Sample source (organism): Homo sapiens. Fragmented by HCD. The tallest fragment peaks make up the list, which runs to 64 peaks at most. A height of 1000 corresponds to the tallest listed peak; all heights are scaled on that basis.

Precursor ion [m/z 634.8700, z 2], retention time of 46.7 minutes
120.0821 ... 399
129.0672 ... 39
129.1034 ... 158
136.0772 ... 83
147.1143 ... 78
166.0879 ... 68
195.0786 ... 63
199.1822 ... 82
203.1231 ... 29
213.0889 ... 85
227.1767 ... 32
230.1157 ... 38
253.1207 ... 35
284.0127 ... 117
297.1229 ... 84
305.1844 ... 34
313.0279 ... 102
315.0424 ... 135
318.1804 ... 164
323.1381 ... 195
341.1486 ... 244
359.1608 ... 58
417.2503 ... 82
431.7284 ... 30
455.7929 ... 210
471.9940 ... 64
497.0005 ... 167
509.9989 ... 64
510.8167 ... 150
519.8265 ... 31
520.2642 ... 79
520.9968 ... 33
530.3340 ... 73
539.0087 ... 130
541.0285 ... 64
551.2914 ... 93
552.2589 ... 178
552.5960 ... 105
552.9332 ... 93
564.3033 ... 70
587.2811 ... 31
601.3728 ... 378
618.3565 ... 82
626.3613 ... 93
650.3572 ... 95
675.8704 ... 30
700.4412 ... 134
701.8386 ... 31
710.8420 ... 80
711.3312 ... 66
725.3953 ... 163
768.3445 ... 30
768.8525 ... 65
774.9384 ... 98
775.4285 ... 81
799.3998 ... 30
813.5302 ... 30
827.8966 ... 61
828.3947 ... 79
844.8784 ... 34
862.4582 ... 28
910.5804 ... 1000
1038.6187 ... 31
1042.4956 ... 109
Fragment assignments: 147.11 [y1] | 318.18 [y3] | 417.25 [y4] | 530.33 [y5] | 601.37 [y6] | 700.44 [y7] | 813.53 [y8] | 910.58 [y9] | 455.79 [y9^2+] | 519.83 [y10^2+] | 359.16 [b3] | 129.10 [y1-18] | 213.09 [b2-18] | 341.15 [b3-18] | 551.29 [b5-18] | 650.36 [b6-18] | 626.36 [parent-17^2+] | 230.12 [internal-TQ]
Ranking:
#1 ETQPLVALVGNK (very high)
Chemical formula: C56H97N15O18 | Calculated monoisotopic mass: 1267.7136 Da | Mass error: +9.3 ppm | Protein's organism: Homo sapiens | Residues the ladder does not order: E1-T2, G10-N11